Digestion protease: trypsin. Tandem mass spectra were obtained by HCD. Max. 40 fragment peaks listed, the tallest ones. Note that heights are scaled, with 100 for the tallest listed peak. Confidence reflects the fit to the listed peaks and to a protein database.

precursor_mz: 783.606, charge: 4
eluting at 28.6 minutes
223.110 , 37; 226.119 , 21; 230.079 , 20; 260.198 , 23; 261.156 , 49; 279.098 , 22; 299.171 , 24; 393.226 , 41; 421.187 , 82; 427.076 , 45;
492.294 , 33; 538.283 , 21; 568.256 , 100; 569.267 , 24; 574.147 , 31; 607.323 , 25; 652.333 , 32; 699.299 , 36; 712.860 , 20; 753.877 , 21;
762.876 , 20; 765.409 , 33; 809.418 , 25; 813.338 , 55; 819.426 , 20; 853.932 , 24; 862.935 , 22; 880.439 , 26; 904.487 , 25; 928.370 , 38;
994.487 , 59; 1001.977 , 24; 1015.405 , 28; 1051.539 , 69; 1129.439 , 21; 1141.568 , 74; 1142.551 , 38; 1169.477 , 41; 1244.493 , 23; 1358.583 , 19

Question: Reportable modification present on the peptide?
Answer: Yes. What should be reported: carbamidomethylation on C25.

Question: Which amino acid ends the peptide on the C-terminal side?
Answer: K, lysine.

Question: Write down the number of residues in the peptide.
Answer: Length: 27 residues.

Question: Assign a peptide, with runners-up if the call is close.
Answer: GVVHVDTTLEKEDTLSYDNSDNMFC[Carbamidomethyl]NK, probability 0.99

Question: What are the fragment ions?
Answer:
m/z 230.079: int(DN)
m/z 261.156: y2
m/z 279.098: int(YD)
m/z 393.226: b4
m/z 421.187: y3
m/z 492.294: b5
m/z 568.256: y4
m/z 607.323: b6
m/z 699.299: y5
m/z 753.877: b14-18^2
m/z 762.876: b14^2
m/z 809.418: b8
m/z 813.338: y6
m/z 819.426: b15^2
m/z 853.932: b16-18^2
m/z 862.935: b16^2
m/z 904.487: b9-18
m/z 928.370: y7
m/z 1001.977: b18^2
m/z 1015.405: y8
m/z 1051.539: b10
m/z 1129.439: y9

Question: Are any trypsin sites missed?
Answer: 1 skipped, after K11.

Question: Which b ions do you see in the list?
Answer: b4, b5, b6, b8, b10, b14, b15, b16 and b18.

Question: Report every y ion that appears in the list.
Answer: y2, y3, y4, y5, y6, y7, y8 and y9.

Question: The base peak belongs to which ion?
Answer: Peak at m/z 568.256, assigned y4: the last 4 residues (FCNK), charge 1+.